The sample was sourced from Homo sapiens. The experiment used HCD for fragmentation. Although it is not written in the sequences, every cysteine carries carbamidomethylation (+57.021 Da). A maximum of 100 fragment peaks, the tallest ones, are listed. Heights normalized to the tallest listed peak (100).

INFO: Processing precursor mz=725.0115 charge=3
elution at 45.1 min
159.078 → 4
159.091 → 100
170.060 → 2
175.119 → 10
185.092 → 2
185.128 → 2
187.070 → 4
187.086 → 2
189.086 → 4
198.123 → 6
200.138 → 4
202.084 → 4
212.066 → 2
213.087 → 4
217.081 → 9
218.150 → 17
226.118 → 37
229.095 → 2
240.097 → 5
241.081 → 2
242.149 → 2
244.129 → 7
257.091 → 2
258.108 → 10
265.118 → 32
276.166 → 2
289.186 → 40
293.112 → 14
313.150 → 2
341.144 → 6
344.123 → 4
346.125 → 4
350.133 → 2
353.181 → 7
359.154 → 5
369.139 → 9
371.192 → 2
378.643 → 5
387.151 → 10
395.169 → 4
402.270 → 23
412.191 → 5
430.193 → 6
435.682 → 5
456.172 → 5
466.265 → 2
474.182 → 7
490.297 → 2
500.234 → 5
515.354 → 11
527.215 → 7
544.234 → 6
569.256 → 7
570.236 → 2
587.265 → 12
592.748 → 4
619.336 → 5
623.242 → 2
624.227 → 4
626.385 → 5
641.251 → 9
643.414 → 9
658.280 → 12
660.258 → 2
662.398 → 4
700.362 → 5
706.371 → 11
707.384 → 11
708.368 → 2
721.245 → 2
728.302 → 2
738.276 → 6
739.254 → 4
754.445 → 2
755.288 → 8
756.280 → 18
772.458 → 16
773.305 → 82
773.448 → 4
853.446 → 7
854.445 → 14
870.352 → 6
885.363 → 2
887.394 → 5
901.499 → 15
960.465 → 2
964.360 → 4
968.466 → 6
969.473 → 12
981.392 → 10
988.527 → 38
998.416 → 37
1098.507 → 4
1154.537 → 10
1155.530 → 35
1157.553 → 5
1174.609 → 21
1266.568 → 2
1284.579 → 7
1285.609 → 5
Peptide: KDDANNDPQWSEEQLIAAK via the M+1 peak
Match confidence: fairly high
Formula: C92H142N26O35
Calculated monoisotopic mass: 2171.0131 Da
Cleavages seen: 16 of 18
Source protein: Bifunctional phosphoribosylaminoimidazole carboxylase/phosphoribosylaminoimidazole succinocarboxamide synthetase (PAICS, P22234)
Species: Homo sapiens
Observed mass: 2172.013 Da (M+1 peak)
Peak identities: 159.078 -> DA-CO internal | 159.091 -> W immonium | 185.092 -> DP-CO internal | 185.128 -> IA internal | 187.070 -> DA internal | 189.086 -> SE-CO internal | 200.138 -> y2-H2O | 213.087 -> DP internal | 217.081 -> SE internal | 218.150 -> y2 | 226.118 -> b2-H2O | 229.095 -> NN internal | 240.097 -> EQ-H2O internal | 242.149 -> QL internal | 244.129 -> b2 | 258.108 -> EQ internal | 289.186 -> y3 | 341.144 -> b3-H2O | 346.125 -> SEE internal | 353.181 -> EQL-H2O internal | 359.154 -> b3 | 371.192 -> EQL internal | 378.643 -> b7-NH3^2 | 387.151 -> b7^2 | 402.270 -> y4 | 430.193 -> b4 | 435.682 -> b8^2 | 474.182 -> SEEQ internal | 500.234 -> EEQL internal | 515.354 -> y5 | 527.215 -> b5-NH3 | 544.234 -> b5 | 592.748 -> b10^2 | 626.385 -> y6-NH3 | 641.251 -> b6-NH3 | 643.414 -> y6 | 658.280 -> b6 | 700.362 -> y12^2 | 754.445 -> y7-H2O | 755.288 -> b7-H2O | 756.280 -> b7-NH3 | 772.458 -> y7 | 773.305 -> b7 | 870.352 -> b8 | 901.499 -> y8 | 981.392 -> b9-NH3 | 988.527 -> y9 | 998.416 -> b9 | 1174.609 -> y10
Looks chimeric with: YEGEDFSETLTR (2+, m/z 723.82): 175.119 -> y1 | 276.166 -> y2 | 293.112 -> b2 | 350.133 -> b3 | 490.297 -> y4 | 619.336 -> y5 | 706.371 -> y6 | 968.466 -> y8 | 1154.537 -> y10